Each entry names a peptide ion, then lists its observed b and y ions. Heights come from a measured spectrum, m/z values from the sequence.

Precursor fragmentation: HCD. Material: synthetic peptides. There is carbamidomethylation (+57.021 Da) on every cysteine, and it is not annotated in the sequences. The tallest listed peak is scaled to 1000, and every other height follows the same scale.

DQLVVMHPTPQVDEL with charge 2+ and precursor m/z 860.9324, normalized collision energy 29
132.102; 99 "y1" | 244.093; 1000 "b2" | 357.177; 707 "b3" | 456.245; 299 "b4" | 555.314; 112 "b5" | 700.351; 278 "y6"
823.413; 171 "b7" | 898.452; 129 "y8" | 1021.514; 165 "b9" | 1035.510; 82 "y9" | 1166.551; 84 "y10" | 1246.625; 161 "b11"
1265.620; 131 "y11" | 1364.688; 74 "y12" | 1460.720; 56 "b13"

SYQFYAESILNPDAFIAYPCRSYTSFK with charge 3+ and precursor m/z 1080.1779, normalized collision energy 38
147.113; 189 "y1" | 251.103; 817 "b2" | 294.181; 182 "y2" | 379.161; 1000 "b3" | 381.213; 143 "y3" | 482.261; 153 "y4"
526.230; 269 "b4" | 573.274; 55 "y9^2+" | 654.806; 41 "y10^2+" | 689.293; 47 "b5" | 732.356; 113 "y6" | 888.457; 76 "y7"
961.959; 115 "y16^2+" | 1048.488; 39 "y8" | 1145.541; 744 "y9" | 1308.604; 325 "y10" | 1379.641; 522 "y11" | 1492.725; 262 "y12"
1494.715; 129 "y25^2+" | 1639.794; 123 "y13" | 1710.831; 153 "y14" | 1825.858; 50 "y15" | 1922.911; 175 "y16"

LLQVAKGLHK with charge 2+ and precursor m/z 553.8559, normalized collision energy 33
147.113; 368 "y1" | 227.175; 558 "b2" | 284.172; 303 "y2" | 327.208; 16 "y6^2+" | 355.234; 685 "b3" | 376.742; 41 "y7^2+"
397.256; 31 "y3" | 440.772; 771 "y8^2+" | 454.277; 388 "y4" | 480.803; 130 "b9^2+" | 497.314; 724 "y9^2+" | 525.340; 97 "b5"
582.372; 315 "y5" | 653.409; 861 "y6" | 710.456; 65 "b7" | 752.478; 1000 "y7" | 823.540; 157 "b8" | 880.536; 771 "y8"
960.599; 207 "b9" | 993.620; 65 "y9"

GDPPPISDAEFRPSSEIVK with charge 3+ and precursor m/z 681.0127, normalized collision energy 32
147.113; 188 "y1" | 173.056; 43 "b2" | 246.181; 93 "y2" | 270.108; 126 "b3" | 359.265; 41 "y3" | 367.161; 58 "b4"
531.801; 170 "y9^2+" | 631.841; 121 "y11^2+" | 732.870; 232 "y13^2+" | 759.425; 45 "y7" | 777.365; 16 "b15^2+" | 789.412; 122 "y14^2+"
837.938; 1000 "y15^2+" | 886.465; 835 "y16^2+" | 934.991; 90 "y17^2+" | 1464.733; 37 "y13"

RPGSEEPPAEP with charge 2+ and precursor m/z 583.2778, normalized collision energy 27
116.071; 792 "y1" | 245.113; 48 "y2" | 254.161; 22 "b2" | 328.654; 6 "b6^2+" | 377.180; 197 "b7^2+" | 413.203; 22 "y4"
425.706; 199 "b8^2+" | 461.225; 268 "b9^2+" | 510.256; 107 "y5" | 525.746; 446 "b10^2+" | 527.257; 29 "b5" | 656.300; 331 "b6"
753.353; 131 "b7" | 921.442; 393 "b9" | 1050.485; 1000 "b10"

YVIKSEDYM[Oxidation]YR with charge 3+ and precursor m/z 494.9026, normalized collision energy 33
175.119; 923 "y1" | 263.139; 219 "b2" | 324.644; 75 "y4^2+" | 338.182; 354 "y2" | 485.218; 248 "y3" | 490.195; 60 "y7^2+"
554.242; 783 "y8^2+" | 610.784; 300 "y9^2+" | 648.281; 210 "y4" | 660.319; 90 "y10^2+" | 763.308; 132 "y5" | 835.420; 102 "b7"
892.351; 140 "y6" | 979.383; 1000 "y7" | 1107.478; 126 "y8"

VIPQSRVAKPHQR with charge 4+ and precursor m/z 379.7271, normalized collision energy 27
175.119; 14 "y1" | 213.160; 48 "b2" | 220.622; 14 "y3^2+" | 269.148; 110 "y4^2+" | 303.178; 17 "y2" | 333.196; 5 "y5^2+"
360.212; 8 "y9^3+" | 402.899; 29 "y10^3+" | 435.250; 1000 "y11^3+" | 440.236; 41 "y3" | 472.944; 10 "y12^3+" | 496.299; 2 "y8^2+"
537.289; 140 "y4" | 539.815; 74 "y9^2+" | 603.844; 148 "y10^2+" | 652.371; 17 "y11^2+" | 665.384; 5 "y5" | 671.391; 10 "b12^2+"
736.421; 3 "y6"

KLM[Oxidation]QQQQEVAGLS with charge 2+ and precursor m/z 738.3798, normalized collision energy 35
106.050; 48 "y1" | 219.134; 340 "y2" | 242.186; 106 "b2" | 276.155; 57 "y3" | 347.193; 116 "y4" | 387.202; 393 "b6^2+"
389.222; 363 "b3" | 446.261; 34 "y5" | 451.232; 528 "b7^2+" | 515.753; 1000 "b8^2+" | 517.280; 200 "b4" | 565.287; 129 "b9^2+"
600.806; 55 "b10^2+" | 629.316; 55 "b11^2+" | 645.339; 330 "b5" | 703.362; 15 "y7" | 773.397; 394 "b6" | 901.456; 275 "b7"
1030.499; 686 "b8" | 1129.567; 160 "b9" | 1200.604; 54 "b10" | 1257.626; 217 "b11"